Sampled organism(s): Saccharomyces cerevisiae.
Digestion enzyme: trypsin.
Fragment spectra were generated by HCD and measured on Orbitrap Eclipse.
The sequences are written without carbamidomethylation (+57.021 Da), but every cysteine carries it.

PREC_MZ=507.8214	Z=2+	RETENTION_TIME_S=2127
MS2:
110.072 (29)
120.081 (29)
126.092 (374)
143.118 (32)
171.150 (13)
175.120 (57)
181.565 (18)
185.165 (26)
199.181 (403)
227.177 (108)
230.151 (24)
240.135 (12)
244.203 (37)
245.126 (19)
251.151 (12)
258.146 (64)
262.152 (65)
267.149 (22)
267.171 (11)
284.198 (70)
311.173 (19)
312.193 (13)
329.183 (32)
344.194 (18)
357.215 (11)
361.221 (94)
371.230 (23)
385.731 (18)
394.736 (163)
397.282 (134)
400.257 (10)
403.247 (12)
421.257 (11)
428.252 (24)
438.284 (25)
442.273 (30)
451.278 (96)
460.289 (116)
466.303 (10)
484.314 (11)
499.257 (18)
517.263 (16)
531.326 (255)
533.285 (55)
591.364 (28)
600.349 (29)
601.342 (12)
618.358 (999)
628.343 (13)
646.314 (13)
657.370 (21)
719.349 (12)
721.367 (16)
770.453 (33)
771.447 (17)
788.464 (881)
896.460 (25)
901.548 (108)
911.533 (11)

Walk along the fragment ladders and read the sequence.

The 2+ precursor ion, m/z 507.8214, has neutral mass 1013.628 Da.

The y series is read from the C-terminus and starts from water plus a proton (19.018):
y1 175.120: +156.102 = R
y2 262.152: +87.032 = S
y3 361.221: +99.069 = V
y4 460.289: +99.068 = V
y5 531.326: +71.037 = A
y6 618.358: +87.032 = S
y(n) 788.464: +170.106 = possibly A + V, or G + L/I
y(n) 901.548: +113.084 = L/I
From: last y ion; to: whole peptide (MH+); difference: 113.09 = L/I

b series from the N-terminal end, starting value H+ (1.007):
b2 227.177: +226.170 = perhaps L/I + L/I
b(n) 397.282: +170.105 = possibly A + V, or G + L/I
b(n) 484.314: +87.032 = S

Together the steps give LL[170.105 Da]SAVVSR, with each open stretch written as its mass. L is written for L/I.

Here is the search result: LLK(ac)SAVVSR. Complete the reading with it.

170.105 = K(ac) (calculated 170.106)
The whole peptide comes to 1013.623 Da, against 1013.628 measured.

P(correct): 0.99
Labelled peaks: K(ac)-NH3 immonium = 126.092; K(ac) immonium = 143.118; y1 = 175.120; a2 = 199.181; b2 = 227.177; internal K(ac)S-CO = 230.151; internal K(ac)S-H2O = 240.135; y2-NH3 = 245.126; internal K(ac)S = 258.146; y2 = 262.152; internal LK(ac) = 284.198; internal K(ac)SA-H2O = 311.173; internal K(ac)SA = 329.183; y3-NH3 = 344.194; internal SAVV = 357.215; y3 = 361.221; internal LK(ac)S = 371.230; y7-H2O^2 = 385.731; y7^2 = 394.736; b3 = 397.282; internal K(ac)SAV = 428.252; y8^2 = 451.278; y4 = 460.289; b4-H2O = 466.303; b4 = 484.314; y5 = 531.326; y6-H2O = 600.349; y6 = 618.358; y7-H2O = 770.453; y7 = 788.464; y8 = 901.548